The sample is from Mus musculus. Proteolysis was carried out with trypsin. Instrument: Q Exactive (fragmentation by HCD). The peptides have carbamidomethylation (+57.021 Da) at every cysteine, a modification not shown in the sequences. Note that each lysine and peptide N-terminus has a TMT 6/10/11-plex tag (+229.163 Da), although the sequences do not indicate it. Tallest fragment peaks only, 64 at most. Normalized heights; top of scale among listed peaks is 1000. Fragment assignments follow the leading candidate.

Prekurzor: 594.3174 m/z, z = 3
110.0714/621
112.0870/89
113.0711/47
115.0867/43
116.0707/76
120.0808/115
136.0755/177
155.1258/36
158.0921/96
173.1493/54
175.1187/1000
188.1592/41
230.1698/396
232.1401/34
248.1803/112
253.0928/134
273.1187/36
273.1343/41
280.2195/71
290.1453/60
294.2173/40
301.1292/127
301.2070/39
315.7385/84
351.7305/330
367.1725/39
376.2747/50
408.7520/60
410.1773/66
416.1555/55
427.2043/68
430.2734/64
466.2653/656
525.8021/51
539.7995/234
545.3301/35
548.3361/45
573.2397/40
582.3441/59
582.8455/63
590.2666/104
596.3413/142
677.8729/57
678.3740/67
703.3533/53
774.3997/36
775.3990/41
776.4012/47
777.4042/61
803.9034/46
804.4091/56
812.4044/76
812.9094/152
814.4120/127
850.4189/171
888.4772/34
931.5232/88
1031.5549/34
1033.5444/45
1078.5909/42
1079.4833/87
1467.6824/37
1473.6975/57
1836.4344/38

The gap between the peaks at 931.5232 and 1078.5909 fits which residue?
Between the peaks lies a gap of 147.0677, matching phenylalanine (F), for which the residue mass is 147.0684.

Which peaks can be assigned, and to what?
y1 at 175.1187, y2 at 290.1453, y3 at 427.2043, y4 at 590.2666, y5 at 703.3533, y6 at 850.4189, y8 at 1079.4833, b1++ at 294.2173, b2++ at 351.7305, b3++ at 408.7520, b4 at 931.5232, b4++ at 466.2653, b5 at 1078.5909, b5++ at 539.7995, b6++ at 596.3413, b7++ at 677.8729, y1-NH3 at 158.0921, y2-NH3 at 273.1187, y3-NH3 at 410.1773, y4-NH3 at 573.2397, internal HD at 253.0928, internal YH-CO at 273.1343, internal YH at 301.1292, internal YHD at 416.1555, Imm-H at 110.0714, Imm-R-NH3 at 112.0870, Imm-F at 120.0808, Imm-Y at 136.0755, whole tag at 230.1698, b7++ iso1 at 678.3740

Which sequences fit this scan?
KDNDFIYHDR 99%

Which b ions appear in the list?
b1, b2, b3, b4, b5, b6 and b7.